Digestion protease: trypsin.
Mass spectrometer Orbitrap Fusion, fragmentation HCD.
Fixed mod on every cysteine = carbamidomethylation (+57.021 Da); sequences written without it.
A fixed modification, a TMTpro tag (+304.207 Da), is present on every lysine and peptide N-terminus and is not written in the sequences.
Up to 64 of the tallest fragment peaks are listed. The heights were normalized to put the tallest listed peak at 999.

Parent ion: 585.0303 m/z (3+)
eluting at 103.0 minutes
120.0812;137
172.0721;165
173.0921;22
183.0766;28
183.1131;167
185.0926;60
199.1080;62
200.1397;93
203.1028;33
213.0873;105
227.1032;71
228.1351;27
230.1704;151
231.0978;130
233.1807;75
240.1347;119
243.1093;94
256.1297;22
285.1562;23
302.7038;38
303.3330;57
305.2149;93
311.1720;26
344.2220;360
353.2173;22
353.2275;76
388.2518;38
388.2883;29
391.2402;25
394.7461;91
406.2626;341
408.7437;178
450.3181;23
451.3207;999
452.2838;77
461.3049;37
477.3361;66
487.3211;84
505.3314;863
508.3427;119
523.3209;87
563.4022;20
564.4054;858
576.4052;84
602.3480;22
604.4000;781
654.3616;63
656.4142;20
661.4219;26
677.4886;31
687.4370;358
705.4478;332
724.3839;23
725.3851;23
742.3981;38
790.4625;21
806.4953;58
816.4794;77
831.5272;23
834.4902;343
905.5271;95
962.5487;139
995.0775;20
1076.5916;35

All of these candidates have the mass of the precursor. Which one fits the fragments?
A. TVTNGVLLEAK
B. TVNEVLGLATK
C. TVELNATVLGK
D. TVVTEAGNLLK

D; TVVTEAGNLLK.

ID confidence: 0.99
Fragment assignments: 172.0721 [internal GN]; 200.1397 [internal NL-CO]; 203.1028 [internal TE-CO]; 213.0873 [internal TE-H2O]; 228.1351 [internal NL]; 231.0978 [internal TE]; 243.1093 [internal AGN]; 285.1562 [internal GNL]; 305.2149 [tag ion]; 406.2626 [b1]; 451.3207 [y1]; 477.3361 [a2]; 487.3211 [b2-H2O]; 505.3314 [b2]; 564.4054 [y2]; 576.4052 [a3]; 604.4000 [b3]; 677.4886 [y3]; 687.4370 [b4-H2O]; 705.4478 [b4]; 806.4953 [a5]; 816.4794 [b5-H2O]; 831.5272 [y5-NH3]; 834.4902 [b5]; 905.5271 [b6]; 962.5487 [b7]; 1076.5916 [b8]